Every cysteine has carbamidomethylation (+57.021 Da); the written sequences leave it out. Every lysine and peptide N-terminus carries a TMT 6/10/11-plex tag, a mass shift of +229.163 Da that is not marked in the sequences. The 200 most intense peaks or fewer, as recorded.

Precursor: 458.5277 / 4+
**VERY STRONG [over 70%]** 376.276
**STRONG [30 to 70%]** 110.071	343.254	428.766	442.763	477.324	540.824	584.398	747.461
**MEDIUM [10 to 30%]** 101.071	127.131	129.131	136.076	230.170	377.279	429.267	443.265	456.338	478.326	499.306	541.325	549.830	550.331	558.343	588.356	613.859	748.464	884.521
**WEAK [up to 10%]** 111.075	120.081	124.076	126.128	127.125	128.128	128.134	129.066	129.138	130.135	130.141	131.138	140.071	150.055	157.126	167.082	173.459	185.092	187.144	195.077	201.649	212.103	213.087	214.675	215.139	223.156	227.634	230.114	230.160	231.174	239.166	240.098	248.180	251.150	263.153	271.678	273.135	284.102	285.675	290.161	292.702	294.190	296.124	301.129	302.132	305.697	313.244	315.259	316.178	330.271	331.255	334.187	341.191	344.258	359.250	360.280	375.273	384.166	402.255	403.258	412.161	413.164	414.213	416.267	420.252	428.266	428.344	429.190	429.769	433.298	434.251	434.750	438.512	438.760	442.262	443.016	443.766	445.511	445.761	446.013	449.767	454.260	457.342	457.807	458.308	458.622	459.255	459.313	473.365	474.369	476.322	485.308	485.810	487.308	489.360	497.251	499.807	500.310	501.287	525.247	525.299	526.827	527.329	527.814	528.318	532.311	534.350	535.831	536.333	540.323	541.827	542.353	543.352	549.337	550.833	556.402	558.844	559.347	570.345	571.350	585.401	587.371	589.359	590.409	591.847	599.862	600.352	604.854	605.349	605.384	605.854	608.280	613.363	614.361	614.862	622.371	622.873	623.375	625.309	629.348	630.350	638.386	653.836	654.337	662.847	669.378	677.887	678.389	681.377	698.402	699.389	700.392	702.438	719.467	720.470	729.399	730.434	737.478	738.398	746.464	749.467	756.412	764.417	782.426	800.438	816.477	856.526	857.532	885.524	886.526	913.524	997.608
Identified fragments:
  376.276 y1
  477.324 y2
  239.166 y2++
  605.384 y3
  343.254 b1
  456.338 b2
  584.398 b3
  747.461 b4
  884.521 b5
  442.763 b5++
  997.608 b6
  499.306 b6++
  549.830 b7++
  613.859 b8++
  677.887 b9++
  359.250 y1-NH3
  459.313 y2-H2O
  230.160 y2-H2O++
  587.371 y3-H2O
  588.356 y3-NH3
  294.190 y3-H2O++
  816.477 y5-H2O
  730.434 b4-NH3
  434.251 b5-NH3++
  540.824 b7-H2O++
  604.854 b8-H2O++
  669.378 b9-NH3++
  315.259 a1
  428.344 a2
  556.402 a3
  719.467 a4
  856.526 a5
  187.144 internal LT-CO
  212.103 internal TQ-H2O
  215.139 internal LT
  223.156 internal HL-CO
  230.114 internal TQ
  251.150 internal HL
  273.135 internal YH-CO
  301.129 internal YH
  414.213 internal YHL
  429.190 internal QYH
  101.071 imm(Q)
  110.071 imm(H)
  136.076 imm(Y)
  230.170 cleaved tag
  126.128 reporter
  127.125 reporter
  127.131 reporter
  128.128 reporter
  128.134 reporter
  129.131 reporter
  129.138 reporter
  130.135 reporter
  130.141 reporter
  131.138 reporter
  111.075 imm(H) 13C
  231.174 cleaved tag 13C
  302.132 internal YH 13C
  344.258 b1 13C
  377.279 y1 13C
  443.265 b5++ 13C
  443.766 b5++ 13C2
  457.342 b2 13C
  478.326 y2 13C
  499.807 b6++ 13C
  500.310 b6++ 13C2
  541.325 b7-H2O++ 13C
  541.827 b7-H2O++ 13C2
  550.331 b7++ 13C
  550.833 b7++ 13C2
  585.401 b3 13C
  589.359 y3-NH3 13C
  614.361 b8++ 13C
  614.862 b8++ 13C2
  678.389 b9++ 13C
  720.470 a4 13C
  748.464 b4 13C
  749.467 b4 13C2
  857.532 a5 13C
  885.524 b5 13C
  886.526 b5 13C2
Proposed peptide: LIQYHLTQQTK, very strong
Modifications: only the fixed ones
Elemental formula: C78[13C]8H141N19[15N]2O22
Precursor mass error: +2.6 ppm
Protein: A-kinase anchor protein 4 (AKAP4, Q5JQC9)
Organism: Homo sapiens
Residues whose order the peaks leave open: none

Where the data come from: Species: Homo sapiens. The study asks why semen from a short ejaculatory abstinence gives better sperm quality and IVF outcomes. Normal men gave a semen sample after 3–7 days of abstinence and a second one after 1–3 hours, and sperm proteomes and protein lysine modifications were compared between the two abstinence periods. Conditions of this sample: material: sperm from semen; clinical group: normal. For digestion, trypsin was used. For these measurements the instrument was Orbitrap Fusion and fragmentation was done by HCD.